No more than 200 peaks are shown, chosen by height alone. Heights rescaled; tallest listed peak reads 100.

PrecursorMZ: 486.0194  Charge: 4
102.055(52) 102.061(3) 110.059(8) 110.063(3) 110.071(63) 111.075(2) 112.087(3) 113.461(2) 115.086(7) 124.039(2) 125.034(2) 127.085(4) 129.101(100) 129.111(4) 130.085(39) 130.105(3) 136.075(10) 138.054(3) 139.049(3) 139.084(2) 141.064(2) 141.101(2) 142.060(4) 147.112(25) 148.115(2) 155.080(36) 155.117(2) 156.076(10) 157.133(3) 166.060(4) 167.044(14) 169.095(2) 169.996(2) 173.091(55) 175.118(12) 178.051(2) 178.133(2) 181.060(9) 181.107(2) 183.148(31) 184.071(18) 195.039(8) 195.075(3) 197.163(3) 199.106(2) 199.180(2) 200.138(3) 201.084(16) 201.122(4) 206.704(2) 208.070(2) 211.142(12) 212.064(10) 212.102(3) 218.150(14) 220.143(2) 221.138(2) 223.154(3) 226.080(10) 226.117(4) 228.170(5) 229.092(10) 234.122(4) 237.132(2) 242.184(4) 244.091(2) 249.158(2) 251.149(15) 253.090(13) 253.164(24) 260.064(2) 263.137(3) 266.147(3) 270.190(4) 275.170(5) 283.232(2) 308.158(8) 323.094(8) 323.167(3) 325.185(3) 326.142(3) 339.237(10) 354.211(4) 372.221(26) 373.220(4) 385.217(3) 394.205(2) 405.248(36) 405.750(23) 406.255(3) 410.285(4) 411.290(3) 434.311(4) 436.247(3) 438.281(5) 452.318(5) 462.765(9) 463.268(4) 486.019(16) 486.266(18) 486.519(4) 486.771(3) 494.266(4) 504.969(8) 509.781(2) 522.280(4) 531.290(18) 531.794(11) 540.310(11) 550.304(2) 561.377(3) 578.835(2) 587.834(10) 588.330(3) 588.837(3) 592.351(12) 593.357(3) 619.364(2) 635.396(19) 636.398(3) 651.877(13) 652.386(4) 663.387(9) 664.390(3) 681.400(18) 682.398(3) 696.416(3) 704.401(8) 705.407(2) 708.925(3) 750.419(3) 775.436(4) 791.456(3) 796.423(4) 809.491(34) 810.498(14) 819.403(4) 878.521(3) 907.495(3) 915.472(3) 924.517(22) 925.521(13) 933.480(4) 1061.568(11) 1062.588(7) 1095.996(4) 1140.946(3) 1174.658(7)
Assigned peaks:
Imm-E 102.055
Imm-H 110.071
Imm-H M+1 111.075
Imm-R-NH3 112.087
y1-H2O 129.101
Imm-R 129.111
y1-NH3 130.085
y1-H2O M+1 130.105
y1 147.112
y1 M+1 148.115
a2 173.091
y2-H2O 200.138
b2 201.084
y2-NH3 201.122
y2 218.150
int APG 226.117
int PAP 266.147
y3 275.170
int PAPG 323.167
int NPL 325.185
int NNP 326.142
int PLK 339.237
y4-H2O 354.211
y4 372.221
y4 M+1 373.220
int N[+0.9840]LR 385.217
int PAPGA 394.205
y8 2+ 405.248
y8 2+ M+1 405.750
y8 2+ M+2 406.255
int LRPA 438.281
int PLKI 452.318
y9 2+ 462.765
y9 2+ M+1 463.268
precursor 4+ 486.019
precursor 4+ M+1 486.266
precursor 4+ M+2 486.519
precursor 4+ M+3 486.771
int KIHN[+0.9840] 494.266
y14 3+ 504.969
y10 2+ 531.290
y10 2+ M+1 531.794
y6 540.310
y11 2+ 587.834
y12 2+ 651.877
y7 696.416
int PLKIHN[+0.9840] 704.401
int PLKIHN[+0.9840] M+1 705.407
y8 809.491
y8 M+1 810.498
y9-NH3 907.495
y9 924.517
y9 M+1 925.521
y10 1061.568
y11 1174.658
Suggested sequence: AENNPLKIHN[+0.9840]LRPAPGAK (confidence 99%)
PTMs: deamidation on N10
Precursor error: -5.5 ppm
Explained intensity: 59%
Cleavages seen: 13 of 17
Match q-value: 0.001
Source protein: Large ribosomal subunit protein uL15 (rplO, P46787)
Taxon: Streptomyces coelicolor
Precursor neutral mass: 1940.048 Da

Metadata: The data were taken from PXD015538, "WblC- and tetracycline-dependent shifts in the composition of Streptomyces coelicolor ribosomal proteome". The sample analysed here came from Streptomyces coelicolor A3(2). YEME cultures treated with 0.25 µg/ml tetracycline for 2 h; 70S ribosomes purified by sucrose gradient, urea denatured, reduced, alkylated, trypsin digested, C18 cleaned; nanoLC C18 100 min gradient, Q Exactive HCD, label-free quantification in MaxQuant. Conditions of this sample: strain: A3(2); material: 70S ribosome fraction; genotype: wild type; treatment: untreated. The enzyme used for digestion was trypsin. MS2 spectra: HCD, acquired on Q Exactive.